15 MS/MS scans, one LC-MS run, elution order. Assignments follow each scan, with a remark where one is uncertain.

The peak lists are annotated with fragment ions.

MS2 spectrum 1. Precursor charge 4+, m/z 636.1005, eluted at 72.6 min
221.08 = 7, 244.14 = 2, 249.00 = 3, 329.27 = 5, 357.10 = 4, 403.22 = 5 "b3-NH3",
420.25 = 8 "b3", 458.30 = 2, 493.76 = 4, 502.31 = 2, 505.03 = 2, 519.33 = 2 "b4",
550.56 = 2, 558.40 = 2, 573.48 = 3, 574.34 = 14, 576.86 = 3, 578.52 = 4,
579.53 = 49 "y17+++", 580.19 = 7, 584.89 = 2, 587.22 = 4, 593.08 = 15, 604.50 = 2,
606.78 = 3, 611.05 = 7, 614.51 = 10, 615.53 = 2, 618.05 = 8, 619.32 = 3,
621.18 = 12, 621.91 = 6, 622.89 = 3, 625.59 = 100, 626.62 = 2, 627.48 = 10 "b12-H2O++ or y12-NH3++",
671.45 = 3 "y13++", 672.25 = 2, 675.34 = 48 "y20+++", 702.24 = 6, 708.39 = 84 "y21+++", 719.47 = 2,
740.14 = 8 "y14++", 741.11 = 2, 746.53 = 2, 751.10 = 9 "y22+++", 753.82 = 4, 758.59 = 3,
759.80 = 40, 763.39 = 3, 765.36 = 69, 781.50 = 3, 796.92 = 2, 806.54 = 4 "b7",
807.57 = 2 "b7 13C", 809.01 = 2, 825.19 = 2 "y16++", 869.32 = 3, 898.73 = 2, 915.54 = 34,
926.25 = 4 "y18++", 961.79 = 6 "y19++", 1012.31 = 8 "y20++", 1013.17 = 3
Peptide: (carb)-TFKVTADSGIHARPATVLVQTASK
Confidence: 0.75
Runners-up: TFK(carb)VTADSGIHARPATVLVQTASK 0.10

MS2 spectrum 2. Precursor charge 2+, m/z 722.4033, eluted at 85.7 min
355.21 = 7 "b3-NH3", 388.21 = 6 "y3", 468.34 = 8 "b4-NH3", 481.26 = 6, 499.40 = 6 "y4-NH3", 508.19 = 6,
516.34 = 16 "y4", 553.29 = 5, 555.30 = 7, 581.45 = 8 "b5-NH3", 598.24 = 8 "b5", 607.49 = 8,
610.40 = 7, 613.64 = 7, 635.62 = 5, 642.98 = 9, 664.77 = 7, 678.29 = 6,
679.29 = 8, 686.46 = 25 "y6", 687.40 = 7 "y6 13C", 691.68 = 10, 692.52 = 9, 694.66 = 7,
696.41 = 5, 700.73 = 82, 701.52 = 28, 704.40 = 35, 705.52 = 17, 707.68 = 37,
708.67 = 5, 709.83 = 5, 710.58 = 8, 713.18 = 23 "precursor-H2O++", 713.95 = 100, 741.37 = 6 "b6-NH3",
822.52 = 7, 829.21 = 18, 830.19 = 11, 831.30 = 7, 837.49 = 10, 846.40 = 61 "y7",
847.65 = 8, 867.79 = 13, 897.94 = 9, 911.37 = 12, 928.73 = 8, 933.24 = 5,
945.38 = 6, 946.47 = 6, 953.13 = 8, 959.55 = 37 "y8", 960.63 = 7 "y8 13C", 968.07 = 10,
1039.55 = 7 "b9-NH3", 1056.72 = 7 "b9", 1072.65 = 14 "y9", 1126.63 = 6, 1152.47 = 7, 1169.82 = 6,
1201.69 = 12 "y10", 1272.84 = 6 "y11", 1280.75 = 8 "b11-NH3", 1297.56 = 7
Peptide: (carb)-KAELLC(cam)GIQLQK
Confidence: 0.50
Runners-up: K(carb)AELLC(cam)GIQLQK 0.40

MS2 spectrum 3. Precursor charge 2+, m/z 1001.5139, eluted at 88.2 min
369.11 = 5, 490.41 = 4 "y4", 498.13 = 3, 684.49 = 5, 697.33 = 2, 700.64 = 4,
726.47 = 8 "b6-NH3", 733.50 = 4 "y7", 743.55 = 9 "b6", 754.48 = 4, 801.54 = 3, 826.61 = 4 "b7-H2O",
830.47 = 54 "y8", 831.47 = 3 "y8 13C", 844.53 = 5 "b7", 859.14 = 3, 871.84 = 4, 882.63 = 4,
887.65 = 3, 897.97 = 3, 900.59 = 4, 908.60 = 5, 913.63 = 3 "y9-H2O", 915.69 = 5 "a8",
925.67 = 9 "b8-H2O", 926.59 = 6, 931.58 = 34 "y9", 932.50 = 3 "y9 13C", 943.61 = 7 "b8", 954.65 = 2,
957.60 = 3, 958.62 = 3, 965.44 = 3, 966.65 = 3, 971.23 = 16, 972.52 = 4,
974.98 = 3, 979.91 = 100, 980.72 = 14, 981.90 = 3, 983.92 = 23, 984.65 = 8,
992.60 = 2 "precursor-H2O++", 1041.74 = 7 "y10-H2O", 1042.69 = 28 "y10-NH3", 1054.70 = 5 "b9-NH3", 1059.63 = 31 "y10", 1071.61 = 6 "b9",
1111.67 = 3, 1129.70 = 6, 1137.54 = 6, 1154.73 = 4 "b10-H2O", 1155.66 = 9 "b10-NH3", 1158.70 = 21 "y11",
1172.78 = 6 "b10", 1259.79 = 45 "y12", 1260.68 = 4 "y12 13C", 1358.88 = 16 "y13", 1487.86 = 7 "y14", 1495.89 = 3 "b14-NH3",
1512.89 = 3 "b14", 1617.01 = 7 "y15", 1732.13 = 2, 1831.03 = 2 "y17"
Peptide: (carb)-KVDEEVTVQTPGGEMLVK
Confidence: 0.85
Runners-up: K(carb)VDEEVTVQTPGGEMLVK 0.05
Calculated monoisotopic mass: 2001.0089 Da

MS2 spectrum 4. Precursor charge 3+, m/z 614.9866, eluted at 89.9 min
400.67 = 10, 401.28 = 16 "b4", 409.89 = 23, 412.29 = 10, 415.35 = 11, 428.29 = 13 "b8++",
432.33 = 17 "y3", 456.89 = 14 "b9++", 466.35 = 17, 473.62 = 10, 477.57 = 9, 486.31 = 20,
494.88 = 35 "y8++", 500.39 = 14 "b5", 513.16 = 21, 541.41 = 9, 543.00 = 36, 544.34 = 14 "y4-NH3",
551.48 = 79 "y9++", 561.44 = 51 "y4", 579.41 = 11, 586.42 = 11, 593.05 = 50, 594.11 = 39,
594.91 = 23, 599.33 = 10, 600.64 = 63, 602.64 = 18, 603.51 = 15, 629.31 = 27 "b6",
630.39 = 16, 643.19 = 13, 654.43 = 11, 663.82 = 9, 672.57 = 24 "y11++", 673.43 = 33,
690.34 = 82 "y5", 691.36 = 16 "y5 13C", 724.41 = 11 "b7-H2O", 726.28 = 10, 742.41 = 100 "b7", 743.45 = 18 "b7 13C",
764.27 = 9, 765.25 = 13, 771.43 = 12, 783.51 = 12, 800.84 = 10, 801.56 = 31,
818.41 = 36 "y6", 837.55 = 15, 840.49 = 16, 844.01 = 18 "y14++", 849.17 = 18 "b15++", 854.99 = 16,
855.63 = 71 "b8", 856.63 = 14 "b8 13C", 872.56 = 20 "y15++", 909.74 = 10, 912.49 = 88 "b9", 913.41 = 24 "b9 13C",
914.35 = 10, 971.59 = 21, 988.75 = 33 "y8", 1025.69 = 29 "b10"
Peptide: VGDEVEIIGLQEENK(carb)K
Confidence: 0.90
Calculated monoisotopic mass: 1841.9371 Da

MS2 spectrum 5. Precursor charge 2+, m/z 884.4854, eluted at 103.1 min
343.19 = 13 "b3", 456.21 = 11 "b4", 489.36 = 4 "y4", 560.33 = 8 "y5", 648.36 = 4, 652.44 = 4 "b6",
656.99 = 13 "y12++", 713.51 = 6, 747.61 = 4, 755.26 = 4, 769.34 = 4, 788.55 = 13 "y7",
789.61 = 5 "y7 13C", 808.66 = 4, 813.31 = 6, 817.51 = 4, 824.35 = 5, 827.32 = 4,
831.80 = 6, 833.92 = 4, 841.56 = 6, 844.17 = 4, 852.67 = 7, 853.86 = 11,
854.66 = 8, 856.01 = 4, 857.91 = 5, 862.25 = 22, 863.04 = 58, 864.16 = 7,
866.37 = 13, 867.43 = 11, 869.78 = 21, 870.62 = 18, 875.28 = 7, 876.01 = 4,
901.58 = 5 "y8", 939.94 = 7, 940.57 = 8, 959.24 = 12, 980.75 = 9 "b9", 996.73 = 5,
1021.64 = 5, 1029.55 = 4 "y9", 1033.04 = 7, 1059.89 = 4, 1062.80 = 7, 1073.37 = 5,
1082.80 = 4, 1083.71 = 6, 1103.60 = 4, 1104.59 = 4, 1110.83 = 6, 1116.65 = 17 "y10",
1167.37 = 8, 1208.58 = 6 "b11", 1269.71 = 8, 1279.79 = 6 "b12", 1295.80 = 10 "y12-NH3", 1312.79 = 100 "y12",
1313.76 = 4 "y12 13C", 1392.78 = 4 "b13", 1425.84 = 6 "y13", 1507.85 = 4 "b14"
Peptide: NVEIPVSQLGK(carb)ALDNK
Confidence: 0.85
Calculated monoisotopic mass: 1766.9527 Da

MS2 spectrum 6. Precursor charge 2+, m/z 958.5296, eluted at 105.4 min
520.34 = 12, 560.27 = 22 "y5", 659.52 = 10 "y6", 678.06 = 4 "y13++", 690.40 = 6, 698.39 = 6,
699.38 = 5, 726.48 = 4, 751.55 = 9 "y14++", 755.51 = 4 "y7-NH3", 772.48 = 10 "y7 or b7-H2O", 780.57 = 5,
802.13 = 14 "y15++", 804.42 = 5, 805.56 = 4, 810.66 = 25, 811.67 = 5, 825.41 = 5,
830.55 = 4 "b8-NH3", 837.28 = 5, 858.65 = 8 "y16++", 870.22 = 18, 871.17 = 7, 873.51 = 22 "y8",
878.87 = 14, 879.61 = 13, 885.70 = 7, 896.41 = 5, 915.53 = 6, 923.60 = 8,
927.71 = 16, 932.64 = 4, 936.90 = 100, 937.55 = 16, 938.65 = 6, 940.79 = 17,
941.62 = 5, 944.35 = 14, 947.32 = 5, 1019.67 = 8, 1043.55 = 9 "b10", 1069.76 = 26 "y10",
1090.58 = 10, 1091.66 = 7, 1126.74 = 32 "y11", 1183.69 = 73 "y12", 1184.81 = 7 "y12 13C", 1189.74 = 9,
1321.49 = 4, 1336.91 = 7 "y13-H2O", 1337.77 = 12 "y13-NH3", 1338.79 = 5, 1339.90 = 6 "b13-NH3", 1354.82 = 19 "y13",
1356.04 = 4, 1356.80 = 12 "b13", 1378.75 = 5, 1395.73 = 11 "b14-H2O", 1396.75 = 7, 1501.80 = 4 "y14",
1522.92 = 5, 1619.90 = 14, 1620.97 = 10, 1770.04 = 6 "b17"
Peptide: AEITFK(carb)GGPVTLVGQEVK
Confidence: 0.90
Calculated monoisotopic mass: 1915.0415 Da

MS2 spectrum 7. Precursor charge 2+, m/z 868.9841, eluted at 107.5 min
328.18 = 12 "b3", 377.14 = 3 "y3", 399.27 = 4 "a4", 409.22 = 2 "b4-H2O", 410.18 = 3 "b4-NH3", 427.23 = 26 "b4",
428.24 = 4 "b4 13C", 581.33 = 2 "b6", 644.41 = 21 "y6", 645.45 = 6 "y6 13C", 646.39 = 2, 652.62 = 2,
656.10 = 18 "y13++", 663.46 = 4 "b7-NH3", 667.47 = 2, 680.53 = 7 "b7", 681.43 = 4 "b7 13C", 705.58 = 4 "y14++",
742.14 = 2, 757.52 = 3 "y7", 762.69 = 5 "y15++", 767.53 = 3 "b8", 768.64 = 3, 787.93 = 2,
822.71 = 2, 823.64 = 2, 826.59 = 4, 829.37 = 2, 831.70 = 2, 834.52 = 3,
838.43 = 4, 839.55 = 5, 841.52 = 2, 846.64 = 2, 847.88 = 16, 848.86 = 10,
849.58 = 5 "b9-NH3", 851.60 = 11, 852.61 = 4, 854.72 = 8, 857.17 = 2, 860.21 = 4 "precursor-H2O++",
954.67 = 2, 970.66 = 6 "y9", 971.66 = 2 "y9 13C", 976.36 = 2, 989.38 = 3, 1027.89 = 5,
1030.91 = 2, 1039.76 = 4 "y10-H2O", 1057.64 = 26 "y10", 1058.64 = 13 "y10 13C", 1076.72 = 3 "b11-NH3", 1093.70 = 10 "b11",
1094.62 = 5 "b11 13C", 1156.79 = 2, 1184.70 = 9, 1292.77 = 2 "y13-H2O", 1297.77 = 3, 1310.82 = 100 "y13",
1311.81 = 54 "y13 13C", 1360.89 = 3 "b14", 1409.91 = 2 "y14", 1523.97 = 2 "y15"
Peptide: (cam)-GVNVPGVSVNLPGITEK
Confidence: 0.70

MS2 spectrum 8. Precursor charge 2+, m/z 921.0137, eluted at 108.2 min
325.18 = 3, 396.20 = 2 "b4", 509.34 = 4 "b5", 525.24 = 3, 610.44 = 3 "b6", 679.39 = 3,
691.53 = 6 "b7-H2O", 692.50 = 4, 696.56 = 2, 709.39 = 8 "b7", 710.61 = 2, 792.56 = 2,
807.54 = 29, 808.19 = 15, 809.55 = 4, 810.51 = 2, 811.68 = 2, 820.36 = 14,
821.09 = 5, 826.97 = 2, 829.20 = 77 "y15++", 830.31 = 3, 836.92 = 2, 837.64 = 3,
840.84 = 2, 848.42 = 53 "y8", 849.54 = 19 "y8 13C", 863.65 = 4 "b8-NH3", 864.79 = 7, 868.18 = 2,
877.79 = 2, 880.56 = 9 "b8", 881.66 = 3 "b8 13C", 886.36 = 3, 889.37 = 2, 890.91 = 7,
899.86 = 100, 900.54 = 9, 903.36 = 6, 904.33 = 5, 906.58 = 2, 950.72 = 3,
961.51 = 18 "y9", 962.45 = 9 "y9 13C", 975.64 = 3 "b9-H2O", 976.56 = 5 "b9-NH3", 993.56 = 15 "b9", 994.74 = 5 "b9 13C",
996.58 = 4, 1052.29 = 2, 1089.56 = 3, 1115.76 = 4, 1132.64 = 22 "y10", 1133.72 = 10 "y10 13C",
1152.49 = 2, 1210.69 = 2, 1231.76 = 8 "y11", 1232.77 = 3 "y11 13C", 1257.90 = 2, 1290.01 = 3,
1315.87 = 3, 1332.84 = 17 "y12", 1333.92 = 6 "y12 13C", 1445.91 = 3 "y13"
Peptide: IAPNITVK(carb)IPMTSDGLK
Confidence: 0.90
Calculated monoisotopic mass: 1840.0128 Da

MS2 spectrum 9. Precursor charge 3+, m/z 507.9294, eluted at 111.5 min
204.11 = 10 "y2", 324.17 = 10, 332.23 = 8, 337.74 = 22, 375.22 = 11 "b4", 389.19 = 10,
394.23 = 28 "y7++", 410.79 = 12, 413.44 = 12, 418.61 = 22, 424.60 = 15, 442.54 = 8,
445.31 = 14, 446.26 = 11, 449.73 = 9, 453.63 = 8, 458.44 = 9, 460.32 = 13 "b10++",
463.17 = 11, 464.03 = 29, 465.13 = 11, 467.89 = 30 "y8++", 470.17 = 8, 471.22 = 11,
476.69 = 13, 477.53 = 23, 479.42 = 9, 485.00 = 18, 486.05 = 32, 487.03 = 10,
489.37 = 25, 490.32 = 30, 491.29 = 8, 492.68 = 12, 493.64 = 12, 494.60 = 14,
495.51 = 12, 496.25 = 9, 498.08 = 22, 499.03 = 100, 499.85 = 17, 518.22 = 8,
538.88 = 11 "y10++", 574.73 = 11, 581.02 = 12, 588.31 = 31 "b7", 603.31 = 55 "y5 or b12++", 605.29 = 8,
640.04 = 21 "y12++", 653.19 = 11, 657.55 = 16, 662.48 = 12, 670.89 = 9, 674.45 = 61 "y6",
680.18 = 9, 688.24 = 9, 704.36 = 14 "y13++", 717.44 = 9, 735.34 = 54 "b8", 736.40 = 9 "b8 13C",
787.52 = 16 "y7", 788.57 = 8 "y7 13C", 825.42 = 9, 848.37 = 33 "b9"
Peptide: GGEMAAAFIADK(carb)LGK
Confidence: 0.85
Calculated monoisotopic mass: 1520.7657 Da

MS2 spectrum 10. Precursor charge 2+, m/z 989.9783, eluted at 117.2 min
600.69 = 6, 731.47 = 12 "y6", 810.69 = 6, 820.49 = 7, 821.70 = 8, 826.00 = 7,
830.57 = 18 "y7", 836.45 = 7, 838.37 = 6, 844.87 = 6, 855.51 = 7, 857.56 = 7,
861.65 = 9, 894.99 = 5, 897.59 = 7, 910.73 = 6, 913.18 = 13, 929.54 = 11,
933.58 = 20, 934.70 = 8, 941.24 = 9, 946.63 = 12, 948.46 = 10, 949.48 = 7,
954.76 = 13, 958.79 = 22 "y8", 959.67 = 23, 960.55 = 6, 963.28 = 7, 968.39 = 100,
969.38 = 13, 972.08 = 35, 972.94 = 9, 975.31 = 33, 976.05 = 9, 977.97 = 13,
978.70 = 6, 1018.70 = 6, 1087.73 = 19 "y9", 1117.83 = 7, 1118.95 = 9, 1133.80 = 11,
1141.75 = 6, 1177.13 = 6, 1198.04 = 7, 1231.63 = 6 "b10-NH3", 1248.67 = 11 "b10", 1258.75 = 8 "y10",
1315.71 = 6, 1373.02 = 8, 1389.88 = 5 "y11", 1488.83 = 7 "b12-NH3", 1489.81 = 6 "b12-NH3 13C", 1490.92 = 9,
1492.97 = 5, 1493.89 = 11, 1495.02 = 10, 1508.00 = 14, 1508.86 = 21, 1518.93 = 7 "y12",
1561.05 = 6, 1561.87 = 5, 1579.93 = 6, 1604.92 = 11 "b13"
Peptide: MTEVEMK(carb)EQVQEVLDK
Confidence: 0.40

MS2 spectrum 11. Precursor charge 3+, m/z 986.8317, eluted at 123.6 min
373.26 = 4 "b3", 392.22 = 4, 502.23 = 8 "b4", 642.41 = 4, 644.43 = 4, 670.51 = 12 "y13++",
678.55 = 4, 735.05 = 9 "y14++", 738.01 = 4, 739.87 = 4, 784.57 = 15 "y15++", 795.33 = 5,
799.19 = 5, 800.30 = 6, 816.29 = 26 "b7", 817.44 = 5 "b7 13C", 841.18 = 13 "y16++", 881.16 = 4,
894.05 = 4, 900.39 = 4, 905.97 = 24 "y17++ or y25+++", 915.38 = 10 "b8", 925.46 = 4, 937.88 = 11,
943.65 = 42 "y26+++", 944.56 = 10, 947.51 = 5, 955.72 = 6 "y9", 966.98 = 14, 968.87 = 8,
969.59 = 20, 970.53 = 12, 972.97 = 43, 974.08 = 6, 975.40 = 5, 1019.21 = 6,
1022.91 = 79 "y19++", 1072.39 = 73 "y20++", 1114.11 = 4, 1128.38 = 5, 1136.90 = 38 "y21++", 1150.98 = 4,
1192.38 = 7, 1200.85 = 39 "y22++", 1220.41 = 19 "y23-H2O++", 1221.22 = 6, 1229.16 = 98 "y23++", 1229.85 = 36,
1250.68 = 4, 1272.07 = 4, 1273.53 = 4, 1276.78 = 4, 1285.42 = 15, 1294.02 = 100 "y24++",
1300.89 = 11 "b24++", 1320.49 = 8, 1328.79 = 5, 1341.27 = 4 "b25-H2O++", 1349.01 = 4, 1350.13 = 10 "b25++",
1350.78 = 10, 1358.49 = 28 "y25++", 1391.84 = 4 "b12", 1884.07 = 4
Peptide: (carb)-SLEEGQEVSFEIVEGNRGPQASNVVKL
Confidence: 0.80

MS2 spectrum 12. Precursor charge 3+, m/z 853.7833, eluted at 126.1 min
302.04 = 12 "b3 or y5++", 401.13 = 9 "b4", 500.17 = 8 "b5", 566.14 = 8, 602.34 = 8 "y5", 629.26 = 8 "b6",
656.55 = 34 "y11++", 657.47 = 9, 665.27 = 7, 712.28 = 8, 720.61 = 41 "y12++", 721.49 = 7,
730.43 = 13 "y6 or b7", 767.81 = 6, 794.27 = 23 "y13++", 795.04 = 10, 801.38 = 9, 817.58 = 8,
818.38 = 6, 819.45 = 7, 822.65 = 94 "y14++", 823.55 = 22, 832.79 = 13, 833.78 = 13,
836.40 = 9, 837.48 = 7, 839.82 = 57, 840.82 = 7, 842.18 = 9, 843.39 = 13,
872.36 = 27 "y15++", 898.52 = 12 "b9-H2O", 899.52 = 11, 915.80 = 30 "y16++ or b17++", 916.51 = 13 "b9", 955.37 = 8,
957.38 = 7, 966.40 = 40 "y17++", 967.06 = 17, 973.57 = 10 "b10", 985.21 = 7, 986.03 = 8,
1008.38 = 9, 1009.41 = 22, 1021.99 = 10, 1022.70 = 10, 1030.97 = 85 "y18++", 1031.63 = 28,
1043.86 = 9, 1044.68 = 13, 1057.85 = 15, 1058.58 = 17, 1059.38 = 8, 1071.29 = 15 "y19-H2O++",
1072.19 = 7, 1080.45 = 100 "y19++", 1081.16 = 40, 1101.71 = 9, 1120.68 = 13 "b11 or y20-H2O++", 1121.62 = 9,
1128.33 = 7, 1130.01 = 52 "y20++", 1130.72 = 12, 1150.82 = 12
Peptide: DGEVVETSVGFKPK(carb)EALQELVNK
Confidence: 0.75
Runners-up: DGEVVETSVGFK(carb)PKEALQELVNK 0.10

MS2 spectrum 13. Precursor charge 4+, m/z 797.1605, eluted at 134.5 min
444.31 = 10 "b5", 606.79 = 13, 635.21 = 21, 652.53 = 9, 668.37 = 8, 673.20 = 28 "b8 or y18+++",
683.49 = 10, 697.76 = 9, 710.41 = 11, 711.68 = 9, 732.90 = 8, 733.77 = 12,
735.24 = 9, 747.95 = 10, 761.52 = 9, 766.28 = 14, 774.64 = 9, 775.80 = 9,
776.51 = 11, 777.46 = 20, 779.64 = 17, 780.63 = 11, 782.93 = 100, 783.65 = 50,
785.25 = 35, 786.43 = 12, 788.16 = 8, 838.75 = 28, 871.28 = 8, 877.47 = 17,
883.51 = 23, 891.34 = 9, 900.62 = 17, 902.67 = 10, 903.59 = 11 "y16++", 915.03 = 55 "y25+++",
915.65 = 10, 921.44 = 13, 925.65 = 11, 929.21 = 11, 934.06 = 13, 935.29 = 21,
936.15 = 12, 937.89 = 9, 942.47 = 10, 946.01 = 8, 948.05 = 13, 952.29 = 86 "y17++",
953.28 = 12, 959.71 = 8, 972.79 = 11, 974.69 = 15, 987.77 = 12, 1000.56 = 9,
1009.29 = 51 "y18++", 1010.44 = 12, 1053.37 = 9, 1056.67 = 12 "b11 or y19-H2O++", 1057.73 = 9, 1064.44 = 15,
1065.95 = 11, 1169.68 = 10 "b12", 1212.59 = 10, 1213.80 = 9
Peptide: AMAAVGGDPDK(carb)INPEIPVDLVIDHSVQVDK
Confidence: 0.35

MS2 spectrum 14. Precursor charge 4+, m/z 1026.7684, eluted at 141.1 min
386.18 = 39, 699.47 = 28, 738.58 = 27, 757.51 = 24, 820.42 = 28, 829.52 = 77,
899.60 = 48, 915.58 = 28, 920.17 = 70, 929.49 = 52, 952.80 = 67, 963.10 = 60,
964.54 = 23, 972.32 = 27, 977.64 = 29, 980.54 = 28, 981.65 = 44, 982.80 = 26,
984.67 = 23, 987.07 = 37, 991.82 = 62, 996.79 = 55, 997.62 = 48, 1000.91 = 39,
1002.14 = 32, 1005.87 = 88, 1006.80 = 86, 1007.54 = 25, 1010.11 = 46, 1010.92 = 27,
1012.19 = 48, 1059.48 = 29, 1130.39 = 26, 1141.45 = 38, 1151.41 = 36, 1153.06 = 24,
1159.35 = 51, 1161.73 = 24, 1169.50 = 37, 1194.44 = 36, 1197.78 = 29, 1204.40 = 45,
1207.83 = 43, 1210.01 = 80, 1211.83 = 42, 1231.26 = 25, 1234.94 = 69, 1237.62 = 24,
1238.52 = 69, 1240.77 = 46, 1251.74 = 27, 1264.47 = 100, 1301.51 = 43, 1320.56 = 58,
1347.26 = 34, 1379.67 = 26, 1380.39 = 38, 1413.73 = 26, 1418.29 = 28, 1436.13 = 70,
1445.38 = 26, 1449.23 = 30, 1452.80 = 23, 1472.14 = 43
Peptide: no reliable match

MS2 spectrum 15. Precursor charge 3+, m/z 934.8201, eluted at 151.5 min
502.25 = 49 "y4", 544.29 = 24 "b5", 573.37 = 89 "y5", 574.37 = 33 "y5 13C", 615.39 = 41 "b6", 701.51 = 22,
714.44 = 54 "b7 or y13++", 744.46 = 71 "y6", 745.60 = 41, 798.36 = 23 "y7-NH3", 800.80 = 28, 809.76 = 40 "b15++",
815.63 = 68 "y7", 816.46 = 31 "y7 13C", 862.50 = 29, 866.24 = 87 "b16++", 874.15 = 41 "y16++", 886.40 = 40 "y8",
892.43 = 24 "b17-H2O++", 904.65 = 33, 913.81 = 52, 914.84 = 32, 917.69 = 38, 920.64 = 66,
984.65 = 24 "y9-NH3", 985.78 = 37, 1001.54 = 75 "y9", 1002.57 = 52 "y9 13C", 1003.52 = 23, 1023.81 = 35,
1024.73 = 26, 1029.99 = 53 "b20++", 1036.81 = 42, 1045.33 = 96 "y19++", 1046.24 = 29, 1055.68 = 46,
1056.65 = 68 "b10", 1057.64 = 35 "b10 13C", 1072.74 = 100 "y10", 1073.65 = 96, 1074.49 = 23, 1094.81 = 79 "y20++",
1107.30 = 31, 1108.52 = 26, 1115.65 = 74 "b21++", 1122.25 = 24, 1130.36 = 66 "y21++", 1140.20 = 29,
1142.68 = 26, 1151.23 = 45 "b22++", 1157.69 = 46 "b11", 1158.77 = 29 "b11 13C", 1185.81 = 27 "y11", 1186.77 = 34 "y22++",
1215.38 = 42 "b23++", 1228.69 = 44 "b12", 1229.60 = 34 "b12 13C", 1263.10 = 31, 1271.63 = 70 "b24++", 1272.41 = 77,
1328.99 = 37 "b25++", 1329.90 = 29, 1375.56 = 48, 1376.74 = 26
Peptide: MLADLAVNDLTAFNQLADAAK(carb)AQLNK
Confidence: 0.90
Calculated monoisotopic mass: 2801.4382 Da

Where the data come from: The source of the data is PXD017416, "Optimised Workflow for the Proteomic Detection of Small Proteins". The analysed material came from Bacillus subtilis subsp. subtilis str. 168. Digestion protease: trypsin. Ions fragmented via CID. The fragment scans are low resolution (about ±0.5 m/z).